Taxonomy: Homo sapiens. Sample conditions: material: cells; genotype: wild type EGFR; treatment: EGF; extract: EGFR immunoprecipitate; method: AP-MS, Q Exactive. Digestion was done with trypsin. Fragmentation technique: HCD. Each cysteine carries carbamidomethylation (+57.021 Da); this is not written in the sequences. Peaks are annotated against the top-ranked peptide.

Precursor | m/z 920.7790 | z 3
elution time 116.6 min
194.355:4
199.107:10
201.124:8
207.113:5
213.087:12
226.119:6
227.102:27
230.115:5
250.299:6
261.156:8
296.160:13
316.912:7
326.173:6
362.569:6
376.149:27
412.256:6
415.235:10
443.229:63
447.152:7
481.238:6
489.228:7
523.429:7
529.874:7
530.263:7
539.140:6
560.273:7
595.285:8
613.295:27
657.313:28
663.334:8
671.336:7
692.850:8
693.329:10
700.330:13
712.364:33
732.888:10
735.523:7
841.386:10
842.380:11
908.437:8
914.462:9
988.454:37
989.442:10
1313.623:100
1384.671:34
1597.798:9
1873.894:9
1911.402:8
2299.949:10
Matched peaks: 261.156 y2 +NK, 481.238 y4 +GY, 841.386 y7 +MQT, 988.454 y8 +F, 1313.623 y11 +PEV, 657.313 y11(2+), 296.160 b3 +[-17.0265]-QLA, 443.229 b4 +F, 530.263 b5 +S, 207.113 b2-18, 613.295 b6-18, 712.364 b7-18, 415.235 a4, 199.107 internal TP, 201.124 internal TV, 213.087 internal PD, 227.102 internal PE, 230.115 internal QT, 326.173 internal PEV, 376.149 internal PDY, 560.273 internal PDYIA
Top candidate: [-17.0265]-QLAFSTVGTPDYIAPEVFMQTGYNK [90%]
Molecular formula: C127H186N28O39S | Monoisotopic mass: 2759.3153 Da | Precursor error: -0.0 ppm | Intensity explained: 64% | Bonds covered: 8 of 24 | From protein: Serine/threonine-protein kinase 38 (STK38, Q15208) | Location: 277-301 | Protein's organism: Homo sapiens | Neutral mass: 2759.315 Da | Order taken from the database: Q1-A3, T6-A14, P15-V17, M19-T21, G22-Y23, N24-K25